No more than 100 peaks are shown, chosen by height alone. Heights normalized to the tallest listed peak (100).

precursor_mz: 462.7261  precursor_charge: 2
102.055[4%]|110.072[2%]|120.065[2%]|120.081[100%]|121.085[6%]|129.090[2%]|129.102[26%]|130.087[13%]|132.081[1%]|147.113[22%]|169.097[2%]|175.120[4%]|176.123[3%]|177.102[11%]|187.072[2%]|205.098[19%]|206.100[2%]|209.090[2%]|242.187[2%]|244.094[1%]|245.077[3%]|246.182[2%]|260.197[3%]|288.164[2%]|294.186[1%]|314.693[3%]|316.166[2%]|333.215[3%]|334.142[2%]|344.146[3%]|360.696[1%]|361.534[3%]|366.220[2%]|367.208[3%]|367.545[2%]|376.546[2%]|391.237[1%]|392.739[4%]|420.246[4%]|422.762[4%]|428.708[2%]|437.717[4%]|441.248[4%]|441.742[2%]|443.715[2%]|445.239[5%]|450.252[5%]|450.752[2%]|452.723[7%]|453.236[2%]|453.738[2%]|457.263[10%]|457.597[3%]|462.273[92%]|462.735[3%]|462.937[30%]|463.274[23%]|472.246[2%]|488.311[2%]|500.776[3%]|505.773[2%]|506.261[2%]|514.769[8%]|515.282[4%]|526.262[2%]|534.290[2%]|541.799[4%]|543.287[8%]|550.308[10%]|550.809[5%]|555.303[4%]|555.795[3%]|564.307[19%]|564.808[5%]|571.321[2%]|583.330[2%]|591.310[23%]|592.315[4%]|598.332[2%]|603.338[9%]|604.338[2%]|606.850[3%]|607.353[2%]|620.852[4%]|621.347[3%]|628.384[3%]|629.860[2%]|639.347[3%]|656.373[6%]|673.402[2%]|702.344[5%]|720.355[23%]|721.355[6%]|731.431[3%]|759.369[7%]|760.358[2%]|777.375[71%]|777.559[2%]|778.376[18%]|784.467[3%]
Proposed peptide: FGEGNSSVK
ID confidence: 0.99
Monoisotopic mass: 923.4349 Da
Intensity explained: 49%
Cleavages seen: 8 of 8
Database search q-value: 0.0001
Protein: UDP-N-acetylglucosamine 2-epimerase homolog (MMP0357, Q6M0B4)
Location: 341-349
Species: Methanococcus maripaludis
Measured neutral mass: 923.438 Da
Residues whose order the peaks leave open: none
Peak labels:
mz,ion
102.055,imm E
120.081,imm F
121.085,imm F isotope
129.102,y(1)-H2O
130.087,y(1)-NH3
147.113,y(1)
177.102,a(2)
187.072,internal-GE
205.098,b(2)
206.100,b(2) isotope
244.094,internal-GEG
246.182,y(2)
333.215,y(3)
334.142,b(3)
420.246,y(4)
534.290,y(5)
591.310,y(6)
592.315,y(6) isotope
702.344,y(7)-H2O
720.355,y(7)
721.355,y(7) isotope
759.369,y(8)-H2O
777.375,y(8)
778.376,y(8) isotope
Looks chimeric with: KREELKDEVIK/3 at m/z 462.94, with y(2) 260.197, y(4) 488.311, b(4) 543.287, y(5) 603.338, b(5) 656.373, y(6) 731.431, b(6) 784.467

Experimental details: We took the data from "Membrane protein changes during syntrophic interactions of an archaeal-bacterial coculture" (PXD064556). Species in the dataset: Nitratidesulfovibrio vulgaris str. Hildenborough and Methanococcus maripaludis S2. Recorded for this sample: treatment: monoculture; material: whole cells; medium: CCMA medium, anaerobic, 37 °C; time: stationary phase. Cleavage enzyme: trypsin. Fragmentation was carried out by HCD, with Orbitrap Exploris 480 as the instrument.